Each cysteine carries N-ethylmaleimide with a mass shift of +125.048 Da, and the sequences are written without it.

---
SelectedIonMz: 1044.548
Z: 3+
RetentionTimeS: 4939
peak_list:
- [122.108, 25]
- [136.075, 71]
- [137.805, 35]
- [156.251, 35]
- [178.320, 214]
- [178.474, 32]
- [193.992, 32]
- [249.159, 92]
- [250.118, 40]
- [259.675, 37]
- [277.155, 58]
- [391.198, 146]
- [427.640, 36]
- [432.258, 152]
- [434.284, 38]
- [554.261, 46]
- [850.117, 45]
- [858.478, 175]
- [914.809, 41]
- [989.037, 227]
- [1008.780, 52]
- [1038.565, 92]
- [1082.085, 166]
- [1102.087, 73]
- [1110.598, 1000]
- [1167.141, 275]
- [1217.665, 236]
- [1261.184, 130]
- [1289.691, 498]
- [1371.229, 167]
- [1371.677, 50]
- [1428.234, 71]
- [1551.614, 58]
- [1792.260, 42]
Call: YLNYGSTIGSVNFPEVNLRPILHDGTVR (confidence 0.90)
Mods: none
Elemental formula: C141H219N39O42
Cleavages seen: 12 of 27
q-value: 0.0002
Stretches of unproven order: Y1-L2, N12-F13, P14-D24, G25-R28
Fragment matches:
432.258: y4
858.478: y15++
989.037: y17++
1038.565: y18++
1082.085: y19++
1110.598: y20++
1167.141: y21++
1217.665: y22++
1261.184: y23++
1289.691: y24++
1371.229: y25++
1428.234: y26++
277.155: b2
391.198: b3
554.261: b4
1102.087: y20-NH3++
249.159: a2
136.075: Imm-Y

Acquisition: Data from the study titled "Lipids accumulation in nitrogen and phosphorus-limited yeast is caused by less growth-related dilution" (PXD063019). Organisms in this study: Yarrowia lipolytica and Rhodotorula toruloides. The sample: strain: IFO0880; material: cells; method: label-free data-dependent acquisition, Orbitrap Fusion Lumos. Proteolytic enzyme: trypsin. Which fragmentation method? HCD.